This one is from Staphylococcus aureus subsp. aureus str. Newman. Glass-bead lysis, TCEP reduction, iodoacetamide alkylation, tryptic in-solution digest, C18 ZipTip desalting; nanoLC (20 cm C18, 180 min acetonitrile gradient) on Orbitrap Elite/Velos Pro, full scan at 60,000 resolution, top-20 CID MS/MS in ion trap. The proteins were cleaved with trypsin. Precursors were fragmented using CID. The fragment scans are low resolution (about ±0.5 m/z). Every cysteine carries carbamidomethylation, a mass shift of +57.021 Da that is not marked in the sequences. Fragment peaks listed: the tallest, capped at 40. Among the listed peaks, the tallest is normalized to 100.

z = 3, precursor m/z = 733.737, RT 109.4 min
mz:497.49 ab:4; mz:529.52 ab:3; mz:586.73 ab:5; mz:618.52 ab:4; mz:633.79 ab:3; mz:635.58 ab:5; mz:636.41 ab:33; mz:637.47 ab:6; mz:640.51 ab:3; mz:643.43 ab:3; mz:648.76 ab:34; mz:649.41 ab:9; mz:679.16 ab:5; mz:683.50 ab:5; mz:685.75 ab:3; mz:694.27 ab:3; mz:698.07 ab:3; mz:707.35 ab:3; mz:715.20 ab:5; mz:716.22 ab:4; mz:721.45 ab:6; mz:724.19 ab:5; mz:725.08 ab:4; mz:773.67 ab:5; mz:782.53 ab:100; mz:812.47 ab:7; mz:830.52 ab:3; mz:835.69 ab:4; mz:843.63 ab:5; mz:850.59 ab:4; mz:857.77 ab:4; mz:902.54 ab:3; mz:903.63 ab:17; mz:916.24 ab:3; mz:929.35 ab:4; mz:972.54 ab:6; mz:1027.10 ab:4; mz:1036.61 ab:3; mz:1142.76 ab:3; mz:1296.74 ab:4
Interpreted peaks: y4+ 497.49, b6-H2O+ 618.52, b6+ 636.41, b6+ M+1 637.47, y11++ 648.76, y6+ 683.50, y14++ 782.53, y7+ 812.47, b9+ 903.63, b17++ 916.24, y11+ 1296.74
Assignment: SK[Label:13C(6)15N(2)]ELGIPGIPNICESVQIAR[Label:13C(6)15N(4)] (90%)
Intensity explained: 64% | Backbone bonds with an ion: 6 of 19 | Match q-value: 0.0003 | Stretches of unproven order: S1-I6, P7-I9, P10-C13, S15-V16, I18-R20